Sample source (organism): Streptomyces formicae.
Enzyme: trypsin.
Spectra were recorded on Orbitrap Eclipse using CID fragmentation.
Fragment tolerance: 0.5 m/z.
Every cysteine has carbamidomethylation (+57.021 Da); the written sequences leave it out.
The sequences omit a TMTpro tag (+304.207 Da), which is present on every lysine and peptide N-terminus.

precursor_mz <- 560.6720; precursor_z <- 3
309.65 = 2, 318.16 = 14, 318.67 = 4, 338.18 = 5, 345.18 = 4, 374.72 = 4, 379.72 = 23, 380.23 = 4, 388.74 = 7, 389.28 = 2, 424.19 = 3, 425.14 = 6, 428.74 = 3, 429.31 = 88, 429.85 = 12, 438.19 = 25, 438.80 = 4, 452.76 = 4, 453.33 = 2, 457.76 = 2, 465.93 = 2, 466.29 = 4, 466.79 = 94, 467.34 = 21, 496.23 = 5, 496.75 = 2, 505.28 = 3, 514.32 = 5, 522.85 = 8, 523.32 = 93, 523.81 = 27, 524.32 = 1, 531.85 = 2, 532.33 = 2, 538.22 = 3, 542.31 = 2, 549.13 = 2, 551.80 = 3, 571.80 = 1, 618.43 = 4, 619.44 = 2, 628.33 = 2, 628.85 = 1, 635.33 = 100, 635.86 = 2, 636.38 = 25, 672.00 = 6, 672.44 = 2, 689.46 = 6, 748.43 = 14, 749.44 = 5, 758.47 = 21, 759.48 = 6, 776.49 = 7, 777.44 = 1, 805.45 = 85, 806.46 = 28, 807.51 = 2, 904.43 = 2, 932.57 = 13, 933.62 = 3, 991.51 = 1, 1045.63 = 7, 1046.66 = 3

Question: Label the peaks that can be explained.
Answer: 635.33 y5, 466.79 b7^2+, 523.32 b8^2+, 429.31 b6-18^2+, 805.45 y7, 806.46 y7 isotope, 438.19 b6^2+, 758.47 b5-18, 748.43 y6, 318.16 y5^2+, 932.57 b7, 522.85 y10-18^2+, 776.49 b5, 1045.63 b8, 759.48 b5-18 isotope, 689.46 b4, 425.14 y3, 672.00 b11^2+, 514.32 b8-18^2+, 496.23 y9^2+, 749.44 y6 isotope, 338.18 y2, 452.76 y8^2+, 618.43 b3, 374.72 y6^2+, 538.22 y4, 933.62 b7 isotope, 1046.66 b8 isotope, 505.28 b2, 904.43 y8, 619.44 b3 isotope, 991.51 y9, 777.44 b5 isotope

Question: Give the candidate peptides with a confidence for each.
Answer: TVLASVGLPLSYR
ID confidence: 99%

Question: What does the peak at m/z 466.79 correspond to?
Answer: m/z 466.79, ion b7^2+, the first 7 residues (TVLASVG), charge 2+.